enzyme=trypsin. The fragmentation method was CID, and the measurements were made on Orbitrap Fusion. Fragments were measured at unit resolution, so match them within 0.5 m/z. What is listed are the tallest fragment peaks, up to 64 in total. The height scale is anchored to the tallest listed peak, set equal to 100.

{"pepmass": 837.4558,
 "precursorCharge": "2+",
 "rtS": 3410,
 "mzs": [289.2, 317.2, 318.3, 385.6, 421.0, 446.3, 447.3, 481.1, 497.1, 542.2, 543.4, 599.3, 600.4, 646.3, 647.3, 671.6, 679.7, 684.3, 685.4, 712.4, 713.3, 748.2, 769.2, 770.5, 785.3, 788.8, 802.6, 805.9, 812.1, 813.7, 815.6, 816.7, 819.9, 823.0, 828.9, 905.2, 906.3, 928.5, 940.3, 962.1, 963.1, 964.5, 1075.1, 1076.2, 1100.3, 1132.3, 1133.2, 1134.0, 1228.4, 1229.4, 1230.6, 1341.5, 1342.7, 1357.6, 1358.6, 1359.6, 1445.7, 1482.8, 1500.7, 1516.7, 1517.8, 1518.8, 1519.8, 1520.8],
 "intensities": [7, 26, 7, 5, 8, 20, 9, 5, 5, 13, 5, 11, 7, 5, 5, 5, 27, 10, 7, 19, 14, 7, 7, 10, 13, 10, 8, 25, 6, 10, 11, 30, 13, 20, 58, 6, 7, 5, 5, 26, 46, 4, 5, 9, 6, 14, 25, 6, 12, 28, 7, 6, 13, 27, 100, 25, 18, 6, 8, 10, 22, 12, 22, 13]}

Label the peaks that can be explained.
a1+ at 289.2, b1+ at 317.2, y4+ at 446.3, b3+ at 542.2, b4+ at 599.3, y6+ at 646.3, a5+ at 684.3, b5+ at 712.4, b6+ at 769.2, y9+ at 905.2, y12+ at 1132.3, b11+ at 1228.4, b12+ at 1341.5, y14+ at 1357.6, b14-NH3+ at 1482.8

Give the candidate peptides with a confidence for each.
[TMT6plex]-SPQGLGASTAEISAR
Match confidence: 99%

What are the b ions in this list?
b1, b3, b4, b5, b6, b11 and b12.

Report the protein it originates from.
Receptor-type tyrosine-protein phosphatase delta (PTPRD, P23468), residues 589 to 603.

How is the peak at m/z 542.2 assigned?
The peak at m/z 542.2 comes from b3+, that is, the first 3 residues (SPQ), charge 1+.